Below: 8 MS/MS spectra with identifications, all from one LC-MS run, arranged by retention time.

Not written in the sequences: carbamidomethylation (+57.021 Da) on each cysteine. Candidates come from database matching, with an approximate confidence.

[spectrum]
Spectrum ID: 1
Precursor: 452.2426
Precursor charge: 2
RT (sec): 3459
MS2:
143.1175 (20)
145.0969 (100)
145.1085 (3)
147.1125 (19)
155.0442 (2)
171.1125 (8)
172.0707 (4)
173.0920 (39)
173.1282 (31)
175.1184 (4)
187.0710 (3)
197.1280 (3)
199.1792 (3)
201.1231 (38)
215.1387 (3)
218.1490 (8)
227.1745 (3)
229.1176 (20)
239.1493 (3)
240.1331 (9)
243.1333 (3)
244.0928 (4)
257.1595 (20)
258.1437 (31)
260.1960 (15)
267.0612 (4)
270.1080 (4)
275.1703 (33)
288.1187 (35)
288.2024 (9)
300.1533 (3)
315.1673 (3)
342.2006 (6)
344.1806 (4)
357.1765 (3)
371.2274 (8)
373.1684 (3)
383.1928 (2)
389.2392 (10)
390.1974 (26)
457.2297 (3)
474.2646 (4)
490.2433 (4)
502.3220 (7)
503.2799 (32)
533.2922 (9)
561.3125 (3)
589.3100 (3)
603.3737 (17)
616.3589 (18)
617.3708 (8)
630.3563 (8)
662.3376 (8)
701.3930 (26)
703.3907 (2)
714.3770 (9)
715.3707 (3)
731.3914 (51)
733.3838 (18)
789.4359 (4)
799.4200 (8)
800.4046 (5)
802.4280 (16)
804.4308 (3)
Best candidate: TADILDQK (99%)
Matched intensity: 63%; Protein's organism: Bdellovibrio bacteriovorus
Peaks accounted for:
145.0969	a2+
147.1125	y1+
173.0920	b2+
187.0710	int. AD
199.1792	int. IL-CO
201.1231	int. DI-CO
227.1745	int. IL
229.1176	int. DI
244.0928	int. DQ
257.1595	y2-H2O+
258.1437	y2-NH3+
270.1080	b3-H2O+
275.1703	y2+
288.1187	b3+
300.1533	int. ADI
342.2006	int. DIL
357.1765	int. LDQ
373.1684	y3-NH3+
383.1928	b4-H2O+
390.1974	y3+
457.2297	int. DILD
503.2799	y4+
616.3589	y5+
731.3914	y6+
802.4280	y7+

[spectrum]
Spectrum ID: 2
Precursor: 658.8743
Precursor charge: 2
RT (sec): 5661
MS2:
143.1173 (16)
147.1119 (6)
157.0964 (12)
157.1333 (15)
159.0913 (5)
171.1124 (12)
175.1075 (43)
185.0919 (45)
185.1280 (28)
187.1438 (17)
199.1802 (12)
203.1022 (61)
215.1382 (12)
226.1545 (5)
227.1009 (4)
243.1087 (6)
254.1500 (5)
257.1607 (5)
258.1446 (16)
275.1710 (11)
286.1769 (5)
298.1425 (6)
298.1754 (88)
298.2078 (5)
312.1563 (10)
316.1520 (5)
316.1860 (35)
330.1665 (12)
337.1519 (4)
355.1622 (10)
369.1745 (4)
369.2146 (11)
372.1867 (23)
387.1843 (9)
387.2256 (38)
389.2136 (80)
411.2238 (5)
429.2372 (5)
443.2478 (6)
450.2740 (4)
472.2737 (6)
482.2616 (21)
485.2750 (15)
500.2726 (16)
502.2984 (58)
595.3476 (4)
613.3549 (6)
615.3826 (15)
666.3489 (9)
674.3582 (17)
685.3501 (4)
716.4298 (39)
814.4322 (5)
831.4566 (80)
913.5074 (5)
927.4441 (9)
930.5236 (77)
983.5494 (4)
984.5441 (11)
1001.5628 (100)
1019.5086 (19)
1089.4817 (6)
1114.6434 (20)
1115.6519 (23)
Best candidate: TTIAVDTIINQK (99%)
Matched intensity: 83%; Protein's organism: Bdellovibrio bacteriovorus
Peaks accounted for:
143.1173	int. AV-CO
147.1119	y1+
157.1333	int. IA-CO
171.1124	int. AV
175.1075	a2+
185.0919	b2-H2O+
185.1280	int. IA
187.1438	int. TI-CO
203.1022	b2+
215.1382	int. TI
243.1087	int. NQ
257.1607	y2-H2O+
258.1446	y2-NH3+
275.1710	y2+
286.1769	int. TIA
298.1754	b3-H2O+
312.1563	int. DTI-H2O
316.1520	int. VDT
316.1860	b3+
330.1665	int. DTI
369.2146	b4-H2O+
372.1867	y3-NH3+
387.1843	int. AVDT
387.2256	b4+
389.2136	y3+
429.2372	int. VDTI
443.2478	int. DTII
485.2750	y4-NH3+
502.2984	y4+
615.3826	y5+
716.4298	y6+
814.4322	y7-NH3+
831.4566	y7+
930.5236	y8+
983.5494	y9-H2O+
1001.5628	y9+
1114.6434	y10+
1115.6519	y10+ iso1

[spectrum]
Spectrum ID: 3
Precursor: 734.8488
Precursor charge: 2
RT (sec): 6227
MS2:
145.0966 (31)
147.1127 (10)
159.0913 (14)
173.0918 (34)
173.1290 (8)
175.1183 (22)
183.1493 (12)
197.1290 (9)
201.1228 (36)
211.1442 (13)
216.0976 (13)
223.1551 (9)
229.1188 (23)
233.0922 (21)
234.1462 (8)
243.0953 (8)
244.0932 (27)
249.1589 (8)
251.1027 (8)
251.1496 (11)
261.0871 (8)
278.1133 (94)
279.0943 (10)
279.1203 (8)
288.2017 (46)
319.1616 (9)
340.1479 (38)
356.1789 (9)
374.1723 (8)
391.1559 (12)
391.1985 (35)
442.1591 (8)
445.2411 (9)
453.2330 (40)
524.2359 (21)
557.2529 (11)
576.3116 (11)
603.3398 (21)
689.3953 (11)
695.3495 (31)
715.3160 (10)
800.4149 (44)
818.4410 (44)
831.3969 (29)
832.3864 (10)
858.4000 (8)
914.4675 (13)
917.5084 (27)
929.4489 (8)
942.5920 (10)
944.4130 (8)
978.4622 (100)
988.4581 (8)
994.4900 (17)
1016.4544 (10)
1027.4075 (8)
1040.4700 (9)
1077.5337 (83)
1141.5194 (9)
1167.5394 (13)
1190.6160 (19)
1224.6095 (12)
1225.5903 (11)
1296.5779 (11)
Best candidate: NEFCVEISVNTR via the M+1 peak (90%)
Matched intensity: 24%
Peaks accounted for:
175.1183	y1+
216.0976	a2+
244.0932	b2+
391.1559	b3+
576.3116	y5+
689.3953	y6+
800.4149	y7-H2O+
818.4410	y7+
917.5084	y8+
1077.5337	y9+
1224.6095	y10+

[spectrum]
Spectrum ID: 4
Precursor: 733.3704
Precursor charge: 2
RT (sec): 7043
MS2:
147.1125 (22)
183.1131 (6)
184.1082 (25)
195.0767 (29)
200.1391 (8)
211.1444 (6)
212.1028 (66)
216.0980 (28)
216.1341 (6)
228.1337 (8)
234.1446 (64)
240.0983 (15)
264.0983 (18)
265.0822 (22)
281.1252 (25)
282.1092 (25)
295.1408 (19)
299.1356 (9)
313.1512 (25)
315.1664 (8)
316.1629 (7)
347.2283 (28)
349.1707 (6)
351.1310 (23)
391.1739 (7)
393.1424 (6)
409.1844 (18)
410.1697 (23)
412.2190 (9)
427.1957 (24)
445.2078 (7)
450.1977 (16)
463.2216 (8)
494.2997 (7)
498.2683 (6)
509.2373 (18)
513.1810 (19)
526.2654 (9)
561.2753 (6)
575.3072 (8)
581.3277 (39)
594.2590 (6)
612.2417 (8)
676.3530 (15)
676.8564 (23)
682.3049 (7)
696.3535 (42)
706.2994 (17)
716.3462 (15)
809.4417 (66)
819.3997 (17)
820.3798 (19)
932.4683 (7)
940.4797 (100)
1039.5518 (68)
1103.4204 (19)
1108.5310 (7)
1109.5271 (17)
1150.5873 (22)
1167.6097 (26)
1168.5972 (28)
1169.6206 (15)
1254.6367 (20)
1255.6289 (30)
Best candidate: NPSQVMLDSFISK (99%)
Matched intensity: 72%; Protein's organism: Bdellovibrio bacteriovorus
Peaks accounted for:
147.1125	y1+
184.1082	a2+
195.0767	b2-NH3+
200.1391	int. QV-CO
212.1028	b2+
216.0980	int. SQ
216.1341	y2-H2O+
228.1337	int. QV
234.1446	y2+
281.1252	b3-H2O+
282.1092	b3-NH3+
295.1408	int. PSQ-H2O
299.1356	b3+
313.1512	int. PSQ
315.1664	int. SQV
347.2283	y3+
409.1844	b4-H2O+
410.1697	b4-NH3+
412.2190	int. PSQV
427.1957	b4+
463.2216	int. LDSF
494.2997	y4+
498.2683	a5+
509.2373	b5-NH3+
526.2654	b5+
575.3072	y10-H2O++
581.3277	y5+
676.3530	y12++
676.8564	y12++ iso1
696.3535	y6+
809.4417	y7+
940.4797	y8+
1039.5518	y9+
1150.5873	y10-NH3+
1167.6097	y10+
1254.6367	y11+

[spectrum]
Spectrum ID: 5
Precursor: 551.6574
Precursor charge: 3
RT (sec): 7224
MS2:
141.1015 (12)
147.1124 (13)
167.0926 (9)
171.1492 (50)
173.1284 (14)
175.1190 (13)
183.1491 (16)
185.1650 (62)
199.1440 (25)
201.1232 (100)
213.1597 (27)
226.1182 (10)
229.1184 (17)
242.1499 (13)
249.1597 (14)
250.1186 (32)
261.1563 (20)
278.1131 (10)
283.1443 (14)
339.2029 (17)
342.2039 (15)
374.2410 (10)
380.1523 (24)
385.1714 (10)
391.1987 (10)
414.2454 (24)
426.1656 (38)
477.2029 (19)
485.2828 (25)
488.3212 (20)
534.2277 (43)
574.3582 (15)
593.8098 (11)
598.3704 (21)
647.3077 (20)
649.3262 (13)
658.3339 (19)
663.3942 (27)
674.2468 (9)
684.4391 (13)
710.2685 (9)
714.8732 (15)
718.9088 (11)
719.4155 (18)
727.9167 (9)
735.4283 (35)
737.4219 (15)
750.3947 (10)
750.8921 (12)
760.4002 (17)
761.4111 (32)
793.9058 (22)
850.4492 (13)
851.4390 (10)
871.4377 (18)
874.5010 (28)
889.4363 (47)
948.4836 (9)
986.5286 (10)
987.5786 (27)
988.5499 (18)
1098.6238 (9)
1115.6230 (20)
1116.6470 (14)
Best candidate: VVEPIQLLTDRLEK (99%)
Matched intensity: 24%
Peaks accounted for:
147.1124	y1+
171.1492	a2+
199.1440	b2+
339.2029	int. PIQ
485.2828	y8-H2O++
663.3942	y11++
718.9088	y12-H2O++
719.4155	y12-H2O++ iso1
727.9167	y12++
761.4111	y6+
874.5010	y7+
987.5786	y8+
1098.6238	y9-NH3+
1115.6230	y9+

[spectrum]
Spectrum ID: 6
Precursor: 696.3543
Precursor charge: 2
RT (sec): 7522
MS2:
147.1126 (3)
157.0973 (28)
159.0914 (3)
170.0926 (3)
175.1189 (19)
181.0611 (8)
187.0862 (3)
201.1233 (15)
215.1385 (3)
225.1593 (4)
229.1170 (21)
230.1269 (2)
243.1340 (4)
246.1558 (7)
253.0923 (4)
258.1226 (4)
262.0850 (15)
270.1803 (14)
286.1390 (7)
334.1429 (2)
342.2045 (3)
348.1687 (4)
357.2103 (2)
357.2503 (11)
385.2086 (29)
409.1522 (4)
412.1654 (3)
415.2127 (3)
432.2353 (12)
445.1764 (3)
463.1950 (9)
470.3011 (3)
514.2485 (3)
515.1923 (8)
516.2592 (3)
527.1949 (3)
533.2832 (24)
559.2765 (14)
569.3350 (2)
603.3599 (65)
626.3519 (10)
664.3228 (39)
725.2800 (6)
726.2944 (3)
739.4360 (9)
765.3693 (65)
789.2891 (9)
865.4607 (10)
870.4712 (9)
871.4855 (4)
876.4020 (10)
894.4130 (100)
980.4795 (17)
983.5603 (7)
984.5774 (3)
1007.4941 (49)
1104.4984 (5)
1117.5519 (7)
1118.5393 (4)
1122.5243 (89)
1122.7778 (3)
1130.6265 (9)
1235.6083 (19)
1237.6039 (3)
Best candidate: GVIDIETMTWAR (99%)
Matched intensity: 66%; Protein's organism: Bdellovibrio bacteriovorus
Peaks accounted for:
157.0973	b2+
159.0914	imm(W)
175.1189	y1+
201.1233	int. ID-CO
215.1385	int. IE-CO
229.1170	int. ID
230.1269	int. WA-CO
243.1340	int. IE
246.1558	y2+
258.1226	int. WA
270.1803	b3+
334.1429	int. TMT
342.2045	int. IDI
357.2103	a4+
385.2086	b4+
415.2127	y3-NH3+
432.2353	y3+
516.2592	y4-NH3+
533.2832	y4+
664.3228	y5+
765.3693	y6+
876.4020	y7-H2O+
894.4130	y7+
1007.4941	y8+
1122.5243	y9+
1235.6083	y10+

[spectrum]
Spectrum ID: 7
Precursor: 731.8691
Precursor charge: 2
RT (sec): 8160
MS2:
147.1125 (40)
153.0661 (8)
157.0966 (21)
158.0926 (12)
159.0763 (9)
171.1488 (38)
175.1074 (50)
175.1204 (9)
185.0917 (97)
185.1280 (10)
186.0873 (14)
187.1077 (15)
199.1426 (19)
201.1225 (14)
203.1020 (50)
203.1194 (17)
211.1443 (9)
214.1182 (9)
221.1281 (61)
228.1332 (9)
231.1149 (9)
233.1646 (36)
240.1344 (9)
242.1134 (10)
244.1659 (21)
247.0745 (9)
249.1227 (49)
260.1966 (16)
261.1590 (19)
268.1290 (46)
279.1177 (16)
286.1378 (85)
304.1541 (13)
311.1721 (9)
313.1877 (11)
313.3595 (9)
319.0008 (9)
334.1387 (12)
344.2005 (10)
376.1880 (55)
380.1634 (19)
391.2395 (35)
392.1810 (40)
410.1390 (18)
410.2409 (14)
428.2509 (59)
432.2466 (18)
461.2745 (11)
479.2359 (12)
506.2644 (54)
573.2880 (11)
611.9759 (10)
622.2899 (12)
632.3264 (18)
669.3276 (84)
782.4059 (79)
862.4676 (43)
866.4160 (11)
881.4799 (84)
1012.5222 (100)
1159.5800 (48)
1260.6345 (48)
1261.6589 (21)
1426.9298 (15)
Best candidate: TTTFMVLYDMLK (99%)
Matched intensity: 62%; Protein's organism: Bdellovibrio bacteriovorus
Peaks accounted for:
147.1125	y1+
175.1074	a2+
185.0917	b2-H2O+
203.1020	b2+
203.1194	int. MV-CO
221.1281	int. TF-CO
231.1149	int. MV
247.0745	int. DM
249.1227	int. TF
260.1966	y2+
279.1177	int. FM
286.1378	b3-H2O+
304.1541	b3+
344.2005	int. MVL
380.1634	int. TFM
391.2395	y3+
392.1810	int. LYD
410.1390	int. YDM
506.2644	y4+
669.3276	y5+
782.4059	y6+
881.4799	y7+
1012.5222	y8+
1159.5800	y9+
1260.6345	y10+

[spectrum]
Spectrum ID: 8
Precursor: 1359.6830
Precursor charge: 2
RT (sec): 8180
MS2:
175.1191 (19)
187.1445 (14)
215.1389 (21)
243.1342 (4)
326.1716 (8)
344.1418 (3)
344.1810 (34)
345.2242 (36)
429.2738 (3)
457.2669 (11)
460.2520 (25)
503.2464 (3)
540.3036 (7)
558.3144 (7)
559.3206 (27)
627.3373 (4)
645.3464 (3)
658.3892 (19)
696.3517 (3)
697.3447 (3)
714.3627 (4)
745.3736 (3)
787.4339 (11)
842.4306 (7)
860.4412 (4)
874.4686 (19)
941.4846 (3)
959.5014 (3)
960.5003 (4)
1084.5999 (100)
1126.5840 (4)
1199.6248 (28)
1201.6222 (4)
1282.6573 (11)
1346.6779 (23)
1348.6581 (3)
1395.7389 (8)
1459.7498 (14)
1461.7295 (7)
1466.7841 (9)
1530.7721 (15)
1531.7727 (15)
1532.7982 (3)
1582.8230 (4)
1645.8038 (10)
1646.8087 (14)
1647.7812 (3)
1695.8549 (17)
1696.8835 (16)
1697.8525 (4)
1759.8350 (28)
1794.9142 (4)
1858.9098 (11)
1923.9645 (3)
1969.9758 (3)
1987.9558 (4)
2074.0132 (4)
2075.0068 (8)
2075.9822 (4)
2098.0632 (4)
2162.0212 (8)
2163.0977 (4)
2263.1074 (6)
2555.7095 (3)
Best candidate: TIEITSSQVNDALM[Oxidation]DPLSEVVDAVR (99%)
Matched intensity: 85%; Protein's organism: Bdellovibrio bacteriovorus
Peaks accounted for:
175.1191	y1+
187.1445	a2+
215.1389	b2+
243.1342	int. IE
326.1716	b3-H2O+
344.1810	b3+
345.2242	y3+
429.2738	a4+
457.2669	b4+
460.2520	y4+
540.3036	b5-H2O+
558.3144	b5+
559.3206	y5+
627.3373	b6-H2O+
645.3464	b6+
658.3892	y6+
714.3627	b7-H2O+
787.4339	y7+
842.4306	b8-H2O+
860.4412	b8+
874.4686	y8+
941.4846	b9-H2O+
959.5014	b9+
960.5003	b9+ iso1
1084.5999	y10+
1199.6248	y11+
1282.6573	y12-CH4SO+
1346.6779	y12+
1459.7498	y13+
1466.7841	y14-CH4SO+
1530.7721	y14+
1531.7727	y14+ iso1
1645.8038	y15+
1646.8087	y15+ iso1
1695.8549	y16-CH4SO+
1759.8350	y16+
1794.9142	y17-CH4SO+
1858.9098	y17+
1969.9758	y18-NH3+
2074.0132	y19+
2075.0068	y19+ iso1

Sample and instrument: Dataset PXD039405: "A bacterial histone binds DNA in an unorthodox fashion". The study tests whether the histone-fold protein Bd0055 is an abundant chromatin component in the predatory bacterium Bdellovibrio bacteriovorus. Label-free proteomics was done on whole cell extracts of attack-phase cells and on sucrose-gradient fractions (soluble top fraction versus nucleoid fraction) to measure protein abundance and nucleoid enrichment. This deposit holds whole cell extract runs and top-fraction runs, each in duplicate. Proteolysis was carried out with trypsin. The fragmentation method was HCD.